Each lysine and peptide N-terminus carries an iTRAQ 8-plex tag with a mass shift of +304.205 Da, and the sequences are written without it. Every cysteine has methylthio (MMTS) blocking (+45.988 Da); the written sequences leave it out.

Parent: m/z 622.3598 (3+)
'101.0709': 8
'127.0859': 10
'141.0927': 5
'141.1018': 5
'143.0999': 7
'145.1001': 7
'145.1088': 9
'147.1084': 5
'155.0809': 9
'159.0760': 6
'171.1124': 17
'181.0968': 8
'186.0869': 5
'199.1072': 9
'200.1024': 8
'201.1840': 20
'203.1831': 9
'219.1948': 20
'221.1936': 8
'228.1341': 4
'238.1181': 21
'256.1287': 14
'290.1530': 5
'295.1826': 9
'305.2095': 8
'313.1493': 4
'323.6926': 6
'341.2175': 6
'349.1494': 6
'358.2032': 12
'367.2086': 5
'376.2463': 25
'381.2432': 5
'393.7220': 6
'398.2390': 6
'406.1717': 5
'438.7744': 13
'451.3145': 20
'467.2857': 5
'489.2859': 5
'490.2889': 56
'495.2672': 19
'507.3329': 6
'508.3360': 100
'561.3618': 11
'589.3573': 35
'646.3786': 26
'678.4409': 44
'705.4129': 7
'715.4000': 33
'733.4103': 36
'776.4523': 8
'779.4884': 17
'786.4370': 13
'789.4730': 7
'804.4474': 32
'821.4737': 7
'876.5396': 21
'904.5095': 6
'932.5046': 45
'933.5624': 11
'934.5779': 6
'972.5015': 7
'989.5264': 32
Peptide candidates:
1. ANVGSAQGPTGLGK | 99%
Theoretical neutral mass: 1864.0628 Da; Precursor error: -2.8 ppm; Bond coverage: 12 of 13; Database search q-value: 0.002; Protein match: Photosystem II CP43 reaction center protein (psbC, Q9XPS4); Residues: 326-339; Protein's organism: Triticum aestivum; Observed mass: 1864.058 Da; Specificity: one end was not made by the enzyme; Residues whose order the peaks leave open: G11-L12
Peak labels:
451.3145: y1+
508.3360: y2+
678.4409: y4+
779.4884: y5+
876.5396: y6+
438.7744: y6++
933.5624: y7+
467.2857: y7++
376.2463: b1+
490.2889: b2+
589.3573: b3+
646.3786: b4+
733.4103: b5+
804.4474: b6+
932.5046: b7+
989.5264: b8+
381.2432: y5-H2O++
715.4000: b5-H2O+
786.4370: b6-H2O+
972.5015: b8-NH3+
561.3618: a3+
705.4129: a5+
776.4523: a6+
904.5095: a7+
127.0859: int GP-CO
155.0809: int GP
159.0760: int SA
171.1124: int GL
181.0968: int PT-H2O
186.0869: int QG
199.1072: int PT
200.1024: int AQ
228.1341: int GLG
238.1181: int GPT-H2O
256.1287: int GPT
313.1493: int GPTG
101.0709: immonium Q
305.2095: whole tag

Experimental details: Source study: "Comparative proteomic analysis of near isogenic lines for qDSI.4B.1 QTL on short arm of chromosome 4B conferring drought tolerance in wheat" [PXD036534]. Source species: Triticum aestivum. For digestion, trypsin was used. Measurements were performed with Q Exactive HF as the instrument.